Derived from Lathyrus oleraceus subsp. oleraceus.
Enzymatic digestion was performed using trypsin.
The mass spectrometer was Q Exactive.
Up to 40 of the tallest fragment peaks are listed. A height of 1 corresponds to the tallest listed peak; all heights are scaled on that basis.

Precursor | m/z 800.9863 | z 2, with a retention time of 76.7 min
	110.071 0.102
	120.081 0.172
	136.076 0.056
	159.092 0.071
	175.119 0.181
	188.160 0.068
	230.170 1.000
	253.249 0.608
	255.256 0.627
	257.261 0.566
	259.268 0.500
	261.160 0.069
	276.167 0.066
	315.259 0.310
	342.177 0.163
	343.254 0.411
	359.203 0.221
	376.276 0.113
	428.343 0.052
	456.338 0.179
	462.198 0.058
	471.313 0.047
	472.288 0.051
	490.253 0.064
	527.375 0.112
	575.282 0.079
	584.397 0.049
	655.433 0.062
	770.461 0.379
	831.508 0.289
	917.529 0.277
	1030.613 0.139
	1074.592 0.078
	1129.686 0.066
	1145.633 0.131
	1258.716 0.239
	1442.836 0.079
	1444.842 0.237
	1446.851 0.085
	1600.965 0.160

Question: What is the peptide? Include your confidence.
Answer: [TMT6plex]-IIAGADFIVIPSR
P(correct): 99%

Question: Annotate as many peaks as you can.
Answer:
- 120.081: imm F
- 175.119: y1
- 230.170: intact tag
- 261.160: int FI
- 315.259: a1
- 342.177: y3-NH3
- 343.254: b1
- 359.203: y3
- 428.343: a2
- 456.338: b2
- 472.288: y4
- 527.375: b3
- 584.397: b4
- 655.433: b5
- 770.461: b6
- 831.508: y7
- 917.529: b7
- 1030.613: b8
- 1074.592: y10
- 1129.686: b9
- 1145.633: y11
- 1258.716: y12
- 1600.965: precursor

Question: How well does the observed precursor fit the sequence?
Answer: Expected m/z 800.9848; deviation +1.8 ppm.

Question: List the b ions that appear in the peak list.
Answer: b1, b2, b3, b4, b5, b6, b7, b8 and b9.

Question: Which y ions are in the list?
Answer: y1, y3, y4, y7, y10, y11 and y12.